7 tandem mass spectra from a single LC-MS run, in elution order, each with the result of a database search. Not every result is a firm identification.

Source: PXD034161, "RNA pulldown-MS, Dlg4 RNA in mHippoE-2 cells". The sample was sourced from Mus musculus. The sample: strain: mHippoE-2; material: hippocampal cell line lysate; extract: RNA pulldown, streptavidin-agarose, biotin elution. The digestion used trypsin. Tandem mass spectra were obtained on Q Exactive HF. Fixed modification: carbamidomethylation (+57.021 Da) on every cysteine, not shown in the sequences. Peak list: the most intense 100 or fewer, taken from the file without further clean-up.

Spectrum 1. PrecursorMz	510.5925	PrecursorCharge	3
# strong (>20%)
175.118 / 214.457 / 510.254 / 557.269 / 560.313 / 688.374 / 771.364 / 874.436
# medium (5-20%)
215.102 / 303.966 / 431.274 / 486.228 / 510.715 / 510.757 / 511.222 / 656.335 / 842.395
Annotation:
- y1 +R, 175.118
- y3 +QK, 431.274
- y4 +Q(+0.98), 560.313
- y5 +Q, 688.374
- y7 +DA, 874.436
- b4, 486.228
- b5 +A, 557.269
- b6 +V, 656.335
- b7 +D, 771.364
- b8 +A, 842.395
- int(VD), 215.102
Match: REEAAVDAQQ(+0.98)QKR
Match probability: 0.80
Alternative assignments: REEAAVDAQQQ(+0.98)KR (0.15)
Protein: Plectin (Plec, Q9QXS1)
Precursor neutral mass: 1528.756 Da

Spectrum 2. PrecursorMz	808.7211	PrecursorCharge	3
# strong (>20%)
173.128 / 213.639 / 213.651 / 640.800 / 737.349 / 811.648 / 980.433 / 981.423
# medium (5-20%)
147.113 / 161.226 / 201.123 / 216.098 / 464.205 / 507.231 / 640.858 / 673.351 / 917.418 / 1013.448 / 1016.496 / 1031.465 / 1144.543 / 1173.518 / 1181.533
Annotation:
- y1 +K, 147.113
- y7, 737.349
- y9 +N(+0.98)E, 981.423
- y11 +SL, 1181.533
- y12++ +V, 640.800
- b2 +SL, 201.123
- b9, 1031.465
- b10 +L, 1144.543
- y7-CH4SO, 673.351
- y17-H2O++, 917.418
- b8-NH3++, 464.205
- b9-H2O, 1013.448
- b9-H2O++, 507.231
- a2, 173.128
Match: SLDKENQESLVSLN(+0.98)EGGM(+15.99)ETVK
Match probability: 0.85
Alternative assignments: none in contention
Modified residues: deamidation on N14 and oxidation on M18
Explained intensity: 51%
Protein: Nestin (Nes, Q6P5H2)
Precursor neutral mass: 2423.141 Da
Order not fixed by the main ion series: S1-L2, D3-S9, S12-L13, N14-E15, G16-V21

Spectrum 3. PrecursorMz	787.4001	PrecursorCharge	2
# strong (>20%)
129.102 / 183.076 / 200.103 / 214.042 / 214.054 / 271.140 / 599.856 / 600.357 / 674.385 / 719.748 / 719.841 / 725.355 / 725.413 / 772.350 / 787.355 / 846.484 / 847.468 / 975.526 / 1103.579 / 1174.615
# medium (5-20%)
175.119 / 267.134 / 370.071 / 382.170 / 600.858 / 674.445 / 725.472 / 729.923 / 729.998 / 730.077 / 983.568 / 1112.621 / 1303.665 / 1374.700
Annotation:
- y1 +R, 175.119
- y7, 847.468
- y8 +Q, 975.526
- y9 +Q, 1103.579
- y10 +A, 1174.615
- y11 +E, 1303.665
- y12 +A, 1374.700
- b2 +AQ, 200.103
- b3 +A, 271.140
- b2-NH3, 183.076
- b4-H2O, 382.170
Match: AQAEAQQPVFN(+0.98)TLR
Match probability: 0.50
Alternative assignments: AQAEAQQ(+0.98)PVFNTLR (0.45)
Protein: Plectin (Plec, Q9QXS1)
Precursor neutral mass: 1572.786 Da

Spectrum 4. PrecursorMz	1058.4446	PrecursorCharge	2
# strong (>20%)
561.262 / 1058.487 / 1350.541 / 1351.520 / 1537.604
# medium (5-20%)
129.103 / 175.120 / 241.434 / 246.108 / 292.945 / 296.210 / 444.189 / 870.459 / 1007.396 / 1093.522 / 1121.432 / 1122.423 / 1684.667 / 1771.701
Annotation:
- y1 +R, 175.120
- y4 +EQE, 561.262
- y8, 1007.396
- y9 +D, 1122.423
- y11 +TQ, 1351.520
- y12 +W, 1537.604
- y14 +SF, 1771.701
- b3 +STG, 246.108
- b15, 1684.667
Match: STGVSFWTQDSDEN(+0.98)EQER
Match probability: 0.90
Alternative assignments: STGVSFWTQDSDENEQ(+0.98)ER (0.05)
Modified residues: deamidation on N14
Explained intensity: 48%
Protein: Protein phosphatase 1 regulatory subunit 12A (Ppp1r12a, Q9DBR7)
Precursor neutral mass: 2114.875 Da
Order not fixed by the main ion series: S1-G3, S5-F6, T8-Q9, S11-N14, Q16-E17

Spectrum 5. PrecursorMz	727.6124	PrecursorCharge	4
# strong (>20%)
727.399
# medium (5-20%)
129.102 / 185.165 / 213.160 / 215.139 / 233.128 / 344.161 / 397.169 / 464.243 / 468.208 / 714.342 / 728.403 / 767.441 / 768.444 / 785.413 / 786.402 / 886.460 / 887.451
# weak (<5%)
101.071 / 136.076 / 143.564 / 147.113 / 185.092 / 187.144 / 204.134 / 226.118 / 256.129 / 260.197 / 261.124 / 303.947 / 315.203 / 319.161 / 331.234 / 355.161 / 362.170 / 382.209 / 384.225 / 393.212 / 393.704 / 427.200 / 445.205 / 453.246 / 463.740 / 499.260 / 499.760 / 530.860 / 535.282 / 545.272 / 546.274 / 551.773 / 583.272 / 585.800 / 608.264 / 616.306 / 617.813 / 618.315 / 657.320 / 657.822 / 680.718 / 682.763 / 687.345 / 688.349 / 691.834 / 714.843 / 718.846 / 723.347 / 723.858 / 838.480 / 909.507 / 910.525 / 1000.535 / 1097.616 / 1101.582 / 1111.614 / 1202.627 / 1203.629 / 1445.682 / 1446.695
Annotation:
- y1 +K, 147.113
- y2 +G, 204.134
- y3 +N(+0.98), 319.161
- y7, 786.402
- y7++, 393.704
- y8 +T, 887.451
- y9 +I, 1000.535
- y10 +T, 1101.582
- y11 +T, 1202.627
- b2 +IV, 213.160
- b9++, 551.773
- b13, 1445.682
- b13++, 723.347
- y1-H2O, 129.102
- b12-H2O++, 657.320
- b13-H2O++, 714.342
- a2, 185.165
- int(PYT-H2O), 344.161
- int(PQE), 355.161
- int(PYT), 362.170
- int(PQEIN(+0.98)), 583.272
- Imm-Q, 101.071
- Imm-Y, 136.076
- b12-H2O++ iso1, 657.822
- b13-H2O++ iso1, 714.843
- y11 iso1, 1203.629
- b13 iso1, 1446.695
Match: IVQTYHVNM(+15.99)AGTNPYTTITPQEIN(+0.98)GK
Match probability: 0.90
Alternative assignments: none in contention
Modified residues: oxidation on M9 and deamidation on N24
Explained intensity: 33%
Protein: Alpha-actinin-1 (Actn1, Q7TPR4)
Precursor neutral mass: 2906.420 Da
Order not fixed by the main ion series: I1-V2, Q3-M9, A10-N13, P14-Y15, P20-I23

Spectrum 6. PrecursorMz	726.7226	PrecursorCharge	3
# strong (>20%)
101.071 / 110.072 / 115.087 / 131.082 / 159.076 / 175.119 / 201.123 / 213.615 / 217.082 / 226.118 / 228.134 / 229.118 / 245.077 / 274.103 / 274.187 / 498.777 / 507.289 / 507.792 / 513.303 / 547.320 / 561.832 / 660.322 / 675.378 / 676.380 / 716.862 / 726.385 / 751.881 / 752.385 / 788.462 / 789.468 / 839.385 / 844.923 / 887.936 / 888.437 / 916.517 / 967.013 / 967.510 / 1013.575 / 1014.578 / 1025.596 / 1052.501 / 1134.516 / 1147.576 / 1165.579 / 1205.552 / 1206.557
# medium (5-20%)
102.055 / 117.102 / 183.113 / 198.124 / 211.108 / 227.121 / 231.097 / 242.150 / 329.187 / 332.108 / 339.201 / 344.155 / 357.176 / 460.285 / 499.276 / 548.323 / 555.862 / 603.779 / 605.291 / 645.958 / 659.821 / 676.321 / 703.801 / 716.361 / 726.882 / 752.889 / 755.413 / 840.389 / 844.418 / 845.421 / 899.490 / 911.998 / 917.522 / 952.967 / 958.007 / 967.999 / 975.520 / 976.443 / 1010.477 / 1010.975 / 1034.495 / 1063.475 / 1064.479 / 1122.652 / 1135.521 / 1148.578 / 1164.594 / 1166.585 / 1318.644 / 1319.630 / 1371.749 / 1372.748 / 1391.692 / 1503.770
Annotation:
- y1 +R, 175.119
- y4 +TAL, 460.285
- y5 +S, 547.320
- y6 +Q, 675.378
- y7 +I, 788.462
- y8 +Q, 916.517
- y9 +P, 1013.575
- y9++, 507.289
- y13, 1371.749
- y18++, 975.520
- b2 +VQ(+0.98), 229.118
- b3 +Q, 357.176
- b10, 1052.501
- b11 +L, 1165.579
- b14 +PQI, 1503.770
- y8-NH3, 899.490
- y9-NH3++, 498.777
- y18-NH3++, 967.013
- b2-H2O, 211.108
- b10-H2O, 1034.495
- b11-H2O, 1147.576
- a2, 201.123
- int(TG-CO), 131.082
- int(TG), 159.076
- int(PQ-CO), 198.124
- int(PQ), 226.118
- int(QI), 242.150
- int(LPQ), 339.201
- Imm-Q, 101.071
- Imm-E, 102.055
- Imm-H, 110.072
- int(PQ) iso1, 227.121
- y9-NH3++ iso1, 499.276
- y9++ iso1, 507.792
- y5 iso1, 548.323
- y6 iso1, 676.380
- y7 iso1, 789.468
- y8 iso1, 917.522
- y18-NH3++ iso1, 967.510
- y9 iso1, 1014.578
- b11-H2O iso1, 1148.578
- b11 iso1, 1166.585
- y13 iso1, 1372.748
Match: VQ(+0.98)QAELHTGSLPQIQSTALR
Match probability: 0.80
Alternative assignments: VQQ(+0.98)AELHTGSLPQIQSTALR (0.15)
Protein: Acetyl-CoA carboxylase 1 (Acaca, Q5SWU9)
Precursor neutral mass: 2177.146 Da

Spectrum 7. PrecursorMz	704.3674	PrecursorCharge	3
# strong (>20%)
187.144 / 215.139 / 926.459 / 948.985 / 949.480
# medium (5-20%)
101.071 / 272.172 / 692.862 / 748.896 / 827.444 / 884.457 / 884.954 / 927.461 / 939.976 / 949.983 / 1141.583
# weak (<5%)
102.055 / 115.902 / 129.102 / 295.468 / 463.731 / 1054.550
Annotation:
- y2 +PR, 272.172
- y8, 926.459
- y8++, 463.731
- y9 +K, 1054.550
- y10 +S, 1141.583
- y13++ +LEL, 748.896
- y16++ +N(+0.98)GV, 884.457
- y17++ +E, 948.985
- b2 +TL, 215.139
- y17-H2O++, 939.976
- a2, 187.144
- Imm-E, 102.055
- y16++ iso1, 884.954
- y8 iso1, 927.461
- y17++ iso1, 949.480
- y17++ iso2, 949.983
Match: TLEN(+0.98)GVLELSKPLGEEEPR
Match probability: 0.40
Alternative assignments: none in contention
Precursor neutral mass: 2110.080 Da